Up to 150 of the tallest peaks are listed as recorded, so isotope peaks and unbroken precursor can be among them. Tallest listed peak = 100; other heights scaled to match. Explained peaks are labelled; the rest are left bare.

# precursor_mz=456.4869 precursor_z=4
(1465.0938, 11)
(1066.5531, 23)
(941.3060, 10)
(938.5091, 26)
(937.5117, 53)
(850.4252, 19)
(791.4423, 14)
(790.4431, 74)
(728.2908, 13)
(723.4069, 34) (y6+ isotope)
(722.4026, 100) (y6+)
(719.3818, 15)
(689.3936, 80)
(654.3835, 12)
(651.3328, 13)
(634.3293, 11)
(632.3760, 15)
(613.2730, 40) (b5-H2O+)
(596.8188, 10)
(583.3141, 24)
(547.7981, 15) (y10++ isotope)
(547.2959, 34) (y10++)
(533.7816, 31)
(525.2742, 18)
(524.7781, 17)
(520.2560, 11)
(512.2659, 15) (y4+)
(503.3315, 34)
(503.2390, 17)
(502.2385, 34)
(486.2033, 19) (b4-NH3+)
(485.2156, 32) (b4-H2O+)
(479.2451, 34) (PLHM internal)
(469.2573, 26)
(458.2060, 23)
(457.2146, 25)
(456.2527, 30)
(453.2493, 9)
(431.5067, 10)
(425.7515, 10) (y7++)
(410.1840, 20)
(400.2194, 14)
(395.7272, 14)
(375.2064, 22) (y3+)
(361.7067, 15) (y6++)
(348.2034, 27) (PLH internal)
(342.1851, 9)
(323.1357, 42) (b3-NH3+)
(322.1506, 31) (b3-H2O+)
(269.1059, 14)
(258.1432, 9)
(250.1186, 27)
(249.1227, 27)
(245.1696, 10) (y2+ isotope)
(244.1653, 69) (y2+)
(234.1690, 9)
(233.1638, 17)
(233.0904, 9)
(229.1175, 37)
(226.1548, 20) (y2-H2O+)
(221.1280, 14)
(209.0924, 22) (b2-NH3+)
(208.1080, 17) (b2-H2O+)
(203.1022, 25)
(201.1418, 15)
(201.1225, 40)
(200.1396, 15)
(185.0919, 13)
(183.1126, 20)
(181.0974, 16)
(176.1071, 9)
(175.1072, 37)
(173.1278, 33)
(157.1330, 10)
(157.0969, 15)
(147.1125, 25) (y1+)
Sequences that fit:
#1 QPNYQVGDAKPLHMPK (prob. 99%)
Mods: none; Elemental formula: C81H127N23O23S; Theoretical neutral mass: 1821.9196 Da; Matched intensity: 35%; Cleavages seen: 7 of 15; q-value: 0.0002; Protein: Large ribosomal subunit protein bL28m (MRPL24, P36525); Protein's organism: Saccharomyces cerevisiae; Precursor neutral mass: 1821.918 Da; Residues the ladder does not order: Q1-V6, G7-A9, P11-L12

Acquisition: Derived from Saccharomyces cerevisiae. Conditions of this sample: method: Orbitrap Fusion Lumos, C-terminal FLAG tag dataset. Digested with trypsin.